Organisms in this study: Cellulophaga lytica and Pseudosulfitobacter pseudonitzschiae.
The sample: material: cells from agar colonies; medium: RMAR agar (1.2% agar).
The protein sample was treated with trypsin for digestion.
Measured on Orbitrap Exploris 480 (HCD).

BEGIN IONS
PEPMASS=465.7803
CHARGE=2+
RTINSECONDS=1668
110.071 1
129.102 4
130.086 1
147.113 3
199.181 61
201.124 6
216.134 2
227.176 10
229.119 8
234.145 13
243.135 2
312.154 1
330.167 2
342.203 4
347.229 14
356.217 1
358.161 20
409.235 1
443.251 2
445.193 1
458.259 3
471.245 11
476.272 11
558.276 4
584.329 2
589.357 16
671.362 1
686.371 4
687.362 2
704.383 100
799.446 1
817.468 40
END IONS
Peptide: IIDIELSK
Confidence: near certain, 99%
PTMs: none
Formula: C42H75N9O14
Calculated mass: 929.5433 Da
Error: +2.9 ppm
Share of listed intensity explained: 98%
Cleavages seen: 7 of 7
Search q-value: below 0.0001
Species: Cellulophaga lytica
Precursor neutral mass: 929.546 Da
Order not shown by the fragments: none
Ion assignments: 129.102: y1-18, 130.086: y1-17, 147.113: y1, 199.181: a2, 201.124: int(LS), 216.134: y2-18, 227.176: b2, 229.119: int(ID), 234.145: y2, 243.135: int(IE), 312.154: int(ELS-18), 330.167: int(ELS), 342.203: b3, 347.229: y3, 356.217: int(IEL), 358.161: int(DIE), 409.235: y7^2+, 443.251: int(IELS), 458.259: y4-18, 471.245: int(IDIE), 476.272: y4, 584.329: b5, 589.357: y5, 686.371: y6-18, 687.362: y6-17, 704.383: y6, 817.468: y7